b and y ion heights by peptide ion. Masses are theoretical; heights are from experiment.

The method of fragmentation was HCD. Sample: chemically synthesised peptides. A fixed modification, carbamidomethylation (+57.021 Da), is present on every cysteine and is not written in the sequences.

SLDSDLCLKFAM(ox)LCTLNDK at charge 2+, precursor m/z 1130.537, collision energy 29
mz:262.140 ab:33 = y2
mz:316.150 ab:33 = b3
mz:376.183 ab:83 = y3
mz:489.267 ab:50 = y4
mz:518.209 ab:50 = b5
mz:590.314 ab:50 = y5
mz:631.293 ab:33 = b6
mz:750.345 ab:50 = y6
mz:863.429 ab:50 = y7
mz:871.936 ab:33 = y14++
mz:972.965 ab:67 = y16++
mz:1030.479 ab:50 = y17++
mz:1032.503 ab:33 = b9
mz:1081.502 ab:67 = y9
mz:1179.571 ab:50 = b10
mz:1228.570 ab:100 = y10
mz:1356.665 ab:50 = y11
mz:1469.749 ab:50 = y12

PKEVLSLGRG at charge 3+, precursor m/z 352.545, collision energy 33
mz:201.627 ab:2 = y4++
mz:226.155 ab:14 = b2
mz:232.140 ab:5 = y2
mz:289.162 ab:62 = y3
mz:355.198 ab:20 = b3
mz:402.246 ab:49 = y4
mz:454.266 ab:9 = b4
mz:489.278 ab:100 = y5
mz:602.362 ab:5 = y6
mz:654.382 ab:2 = b6
mz:701.430 ab:2 = y7

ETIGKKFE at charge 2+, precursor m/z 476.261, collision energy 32
mz:148.060 ab:32 = y1
mz:231.098 ab:25 = b2
mz:295.129 ab:19 = y2
mz:304.674 ab:12 = y5++
mz:361.216 ab:29 = y6++
mz:402.734 ab:15 = b7++
mz:411.740 ab:23 = y7++
mz:423.224 ab:51 = y3
mz:551.319 ab:15 = y4
mz:608.340 ab:100 = y5
mz:657.393 ab:5 = b6
mz:721.424 ab:32 = y6
mz:804.461 ab:7 = b7
mz:822.472 ab:7 = y7

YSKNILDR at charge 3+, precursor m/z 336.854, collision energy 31
mz:175.119 ab:100 = y1
mz:202.119 ab:2 = y3++
mz:251.103 ab:3 = b2
mz:290.146 ab:84 = y2
mz:379.198 ab:5 = b3
mz:379.730 ab:7 = y6++
mz:403.230 ab:92 = y3
mz:423.246 ab:10 = y7++
mz:493.241 ab:20 = b4
mz:516.314 ab:36 = y4
mz:606.325 ab:5 = b5
mz:630.357 ab:87 = y5

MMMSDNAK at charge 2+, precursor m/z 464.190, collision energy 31
mz:147.113 ab:6 = y1
mz:218.150 ab:5 = y2
mz:263.088 ab:20 = b2
mz:332.193 ab:11 = y3
mz:447.220 ab:7 = y4
mz:534.252 ab:34 = y5
mz:665.292 ab:100 = y6
mz:796.333 ab:44 = y7

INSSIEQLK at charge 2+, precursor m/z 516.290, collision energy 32
mz:147.113 ab:9 = y1
mz:228.134 ab:33 = b2
mz:260.197 ab:8 = y2
mz:315.166 ab:5 = b3
mz:388.255 ab:12 = y3
mz:402.198 ab:2 = b4
mz:517.298 ab:29 = y4
mz:630.382 ab:27 = y5
mz:717.414 ab:29 = y6
mz:772.384 ab:3 = b7
mz:804.446 ab:100 = y7
mz:918.489 ab:69 = y8